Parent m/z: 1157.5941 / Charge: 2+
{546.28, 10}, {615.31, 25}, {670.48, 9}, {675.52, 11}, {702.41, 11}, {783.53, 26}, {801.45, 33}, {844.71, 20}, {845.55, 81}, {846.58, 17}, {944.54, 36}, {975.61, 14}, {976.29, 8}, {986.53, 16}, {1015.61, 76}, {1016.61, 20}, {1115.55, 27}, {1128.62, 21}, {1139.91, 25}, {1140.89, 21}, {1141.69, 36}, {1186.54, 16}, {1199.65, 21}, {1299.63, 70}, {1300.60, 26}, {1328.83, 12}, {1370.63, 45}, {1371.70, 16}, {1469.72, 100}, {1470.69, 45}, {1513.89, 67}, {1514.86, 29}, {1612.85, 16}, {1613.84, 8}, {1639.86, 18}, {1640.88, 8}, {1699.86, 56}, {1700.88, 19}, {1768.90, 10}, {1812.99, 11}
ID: GFC(cam)HLSVGQEAIAVGIENAITK
Match confidence: 99%
Error: -2.2 ppm
Matched intensity: 90%
Neutral mass: 2313.174 Da
Ions assigned:
mz,ion
546.28,y5
615.31,b5
675.52,y6
702.41,b6
783.53,b7-H2O
801.45,b7
845.55,y8
846.58,y8 isotope
944.54,y9
975.61,y19++
986.53,b9
1015.61,y10
1016.61,y10 isotope
1115.55,b10
1128.62,y11
1186.54,b11
1199.65,y12
1299.63,b12
1300.60,b12 isotope
1328.83,y13
1370.63,b13
1371.70,b13 isotope
1469.72,b14
1470.69,b14 isotope
1513.89,y15
1514.86,y15 isotope
1612.85,y16
1613.84,y16 isotope
1639.86,b16
1640.88,b16 isotope
1699.86,y17
1700.88,y17 isotope
1768.90,b17
1812.99,y18

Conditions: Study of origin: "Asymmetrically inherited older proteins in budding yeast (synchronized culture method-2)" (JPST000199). Sample from Saccharomyces cerevisiae. For digestion, trypsin was used. Acquired on LTQ Orbitrap. The fragment scans are low resolution (about ±0.5 m/z).